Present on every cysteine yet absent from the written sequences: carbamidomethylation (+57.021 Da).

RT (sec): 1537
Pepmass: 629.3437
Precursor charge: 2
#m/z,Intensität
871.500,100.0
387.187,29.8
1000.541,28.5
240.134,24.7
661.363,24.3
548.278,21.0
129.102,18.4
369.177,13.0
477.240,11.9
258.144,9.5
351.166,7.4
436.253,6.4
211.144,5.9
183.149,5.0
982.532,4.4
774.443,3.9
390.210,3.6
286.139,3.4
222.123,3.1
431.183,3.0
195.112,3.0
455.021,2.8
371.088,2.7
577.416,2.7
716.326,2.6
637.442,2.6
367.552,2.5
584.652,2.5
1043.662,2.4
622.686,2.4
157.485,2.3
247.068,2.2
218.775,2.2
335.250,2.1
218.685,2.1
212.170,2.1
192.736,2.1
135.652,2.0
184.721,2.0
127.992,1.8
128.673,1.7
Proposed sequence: EKEPIIASTNR
Posterior probability: 0.99
PTMs: none; Chemical formula: C53H92N16O19; Share of listed intensity explained: 78%; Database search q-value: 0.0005; Neutral mass: 1256.673 Da; Residues whose order the peaks leave open: E1-K2, T9-R11
Labelled peaks:
- y8, 871.500
- b3, 387.187
- y9, 1000.541
- b2-H2O, 240.134
- y6, 661.363
- y5, 548.278
- b3-H2O, 369.177
- y4, 477.240
- b2, 258.144
- y8++, 436.253
- internal PI, 211.144
- internal PI-CO, 183.149
- y9-H2O, 982.532
- y7, 774.443
- y3, 390.210

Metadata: The proteins underwent trypsin digestion. Recorded on Orbitrap Fusion.